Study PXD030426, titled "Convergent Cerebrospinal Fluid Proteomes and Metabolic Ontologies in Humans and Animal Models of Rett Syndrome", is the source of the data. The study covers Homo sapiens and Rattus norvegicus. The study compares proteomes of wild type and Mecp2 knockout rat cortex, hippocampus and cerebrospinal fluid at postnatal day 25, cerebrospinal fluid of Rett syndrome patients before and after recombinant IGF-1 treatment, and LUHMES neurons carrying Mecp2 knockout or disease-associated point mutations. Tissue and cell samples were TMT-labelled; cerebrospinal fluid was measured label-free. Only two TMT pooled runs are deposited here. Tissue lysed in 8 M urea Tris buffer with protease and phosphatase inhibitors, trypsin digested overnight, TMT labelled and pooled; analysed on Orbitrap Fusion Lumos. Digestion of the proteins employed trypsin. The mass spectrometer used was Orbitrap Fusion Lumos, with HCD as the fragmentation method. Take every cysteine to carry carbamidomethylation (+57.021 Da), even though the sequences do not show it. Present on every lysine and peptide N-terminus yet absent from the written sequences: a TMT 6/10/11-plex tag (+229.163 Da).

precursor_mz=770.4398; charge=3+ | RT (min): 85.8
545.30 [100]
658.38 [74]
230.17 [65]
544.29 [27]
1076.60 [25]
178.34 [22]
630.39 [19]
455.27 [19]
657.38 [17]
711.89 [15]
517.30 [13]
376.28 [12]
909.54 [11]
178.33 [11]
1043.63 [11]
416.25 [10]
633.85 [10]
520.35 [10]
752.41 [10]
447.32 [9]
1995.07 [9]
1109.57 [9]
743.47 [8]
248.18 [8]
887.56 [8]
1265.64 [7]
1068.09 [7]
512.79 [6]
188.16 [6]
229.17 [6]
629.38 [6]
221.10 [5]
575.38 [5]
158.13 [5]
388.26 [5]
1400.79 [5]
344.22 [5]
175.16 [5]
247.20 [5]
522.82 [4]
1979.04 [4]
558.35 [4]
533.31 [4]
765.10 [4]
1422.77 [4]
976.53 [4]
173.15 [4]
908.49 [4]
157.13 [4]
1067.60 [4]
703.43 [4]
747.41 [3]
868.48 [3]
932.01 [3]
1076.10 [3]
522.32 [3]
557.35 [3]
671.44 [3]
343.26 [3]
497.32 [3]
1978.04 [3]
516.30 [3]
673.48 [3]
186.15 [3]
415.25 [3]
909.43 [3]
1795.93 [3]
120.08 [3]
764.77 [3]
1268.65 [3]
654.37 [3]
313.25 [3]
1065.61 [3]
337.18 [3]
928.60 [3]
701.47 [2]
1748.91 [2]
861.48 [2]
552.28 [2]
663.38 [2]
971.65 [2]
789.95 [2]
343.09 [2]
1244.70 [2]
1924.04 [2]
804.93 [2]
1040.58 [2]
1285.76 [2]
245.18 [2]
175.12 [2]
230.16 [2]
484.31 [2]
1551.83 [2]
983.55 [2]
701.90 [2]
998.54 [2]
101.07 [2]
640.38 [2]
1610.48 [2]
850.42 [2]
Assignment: NKLNDLEDALQQAK + a sodium ion in place of a proton (+21.982 Da) (site open)
Est. probability: 90%
Protein match: Keratin, type II cytoskeletal 1 (KRT1, P04264)
Species: Homo sapiens
Assignments:
- immonium Q, 101.07
- whole tag, 230.17
- b1, 344.22
- y1, 376.28
- y2, 447.32
- y7++, 512.79
- b5++, 522.32
- y3-NH3, 558.35
- y3, 575.38
- y9++, 633.85
- a2, 673.48
- b2, 701.47
- y4, 703.43
- b8++, 711.89
- b9++, 747.41
- precursor-NH3+++, 764.77
- precursor-NH3+++ isotope, 765.10
- y12++, 804.93
- y6, 887.56
- b4, 928.60
- b12++, 932.01
- b5, 1043.63
- b7, 1285.76
- b8, 1422.77